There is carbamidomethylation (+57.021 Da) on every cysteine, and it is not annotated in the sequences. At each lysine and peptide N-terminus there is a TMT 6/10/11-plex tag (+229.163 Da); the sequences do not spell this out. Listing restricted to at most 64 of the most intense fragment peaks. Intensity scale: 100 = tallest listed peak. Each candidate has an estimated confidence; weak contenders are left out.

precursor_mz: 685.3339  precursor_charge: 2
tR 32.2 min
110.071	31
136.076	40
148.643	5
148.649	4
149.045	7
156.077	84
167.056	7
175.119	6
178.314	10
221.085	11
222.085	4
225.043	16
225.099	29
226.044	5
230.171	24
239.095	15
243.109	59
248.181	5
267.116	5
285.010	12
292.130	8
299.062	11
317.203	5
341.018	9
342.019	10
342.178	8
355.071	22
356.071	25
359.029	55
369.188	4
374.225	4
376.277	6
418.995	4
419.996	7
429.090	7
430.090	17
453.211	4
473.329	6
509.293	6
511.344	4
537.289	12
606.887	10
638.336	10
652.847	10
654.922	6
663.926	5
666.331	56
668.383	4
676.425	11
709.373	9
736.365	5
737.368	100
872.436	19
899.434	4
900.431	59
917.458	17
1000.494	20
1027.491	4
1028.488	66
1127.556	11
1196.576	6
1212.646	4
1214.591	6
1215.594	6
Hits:
- SGYEAYQVSH	high
Modified residues: only the fixed ones | Formula: C58[13C]4H89N14[15N]O20 | Calculated monoisotopic mass: 1368.6513 Da | Precursor error: +1.4 ppm | Peptide ends: one end was not made by the enzyme | Stretches of unproven order: none
Annotation: y(1)+ at 156.077, y(2)+ at 243.109, y(3)+ at 342.178, b(1)+ at 317.203, b(2)+ at 374.225, b(3)+ at 537.289, b(4)+ at 666.331, b(5)+ at 737.368, b(6)+ at 900.431, b(7)+ at 1028.488, b(8)+ at 1127.556, b(9)+ at 1214.591, y(2)-H2O+ at 225.099, y(4)-NH3+ at 453.211, b(9)-H2O+ at 1196.576, a(3)+ at 509.293, a(4)+ at 638.336, a(5)+ at 709.373, a(6)+ at 872.436, a(7)+ at 1000.494, int(YQ) at 292.130, Imm-H at 110.071, Imm-Y at 136.076, whole tag at 230.171, b(9)+ M+1 at 1215.594

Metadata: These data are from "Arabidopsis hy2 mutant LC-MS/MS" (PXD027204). Origin (species): Arabidopsis thaliana. The sample: strain: Col-4; material: seedlings; genotype: wild type; medium: half-strength Murashige and Skoog, 1% sucrose, agar; fraction: 5. For digestion, trypsin was used. Spectra were acquired by HCD fragmentation; the instrument was Orbitrap Fusion Lumos.